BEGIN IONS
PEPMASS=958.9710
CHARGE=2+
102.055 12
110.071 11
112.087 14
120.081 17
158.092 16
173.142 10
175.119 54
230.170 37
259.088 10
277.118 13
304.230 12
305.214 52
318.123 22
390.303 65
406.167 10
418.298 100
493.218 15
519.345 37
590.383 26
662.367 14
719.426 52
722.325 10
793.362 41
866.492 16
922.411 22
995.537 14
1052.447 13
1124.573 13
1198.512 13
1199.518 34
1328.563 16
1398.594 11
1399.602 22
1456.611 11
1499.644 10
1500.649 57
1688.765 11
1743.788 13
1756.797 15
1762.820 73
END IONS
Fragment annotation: 102.06 imm(E), 112.09 imm(R-NH3), 120.08 imm(F), 158.09 y1-NH3, 175.12 y1, 277.12 EF internal, 305.21 cleaved tag, 318.12 y2-NH3, 390.30 a1, 418.30 b1, 493.22 y4, 519.35 b2, 590.38 b3, 719.43 b4, 722.33 y6, 793.36 y7, 866.49 b5, 922.41 y8, 995.54 b6, 1124.57 b7, 1198.51 y10, 1398.59 y12, 1499.64 y13
Likeliest peptide: (tmtpro)-LTAEFEEAQTSAC(cam)R
Conf.: almost certain
Modified residues: a TMTpro tag on the N-terminus and carbamidomethylation on C13
Calculated monoisotopic mass: 1915.9270 Da
Mass error: +0.2 ppm
Explained intensity: 64%
Backbone bonds with an ion: 10 of 13
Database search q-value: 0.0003
Protein match: Ribosome-binding protein 1 (RRBP1, Q9P2E9)
Position in protein: 1311-1324
Protein's organism: Homo sapiens
Neutral mass: 1915.927 Da

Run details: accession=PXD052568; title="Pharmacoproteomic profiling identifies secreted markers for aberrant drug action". This sample is of Homo sapiens origin. Secretome or cell samples prepared by SP3 with trypsin/LysC digestion, TMT or TMTpro labelling, and high-pH reversed-phase fractionation. Nano-LC C18 (50 cm) separation, data-dependent HCD on Q Exactive or Orbitrap Fusion Lumos. Recorded for this sample: strain: HepaRG. Digestion: trypsin.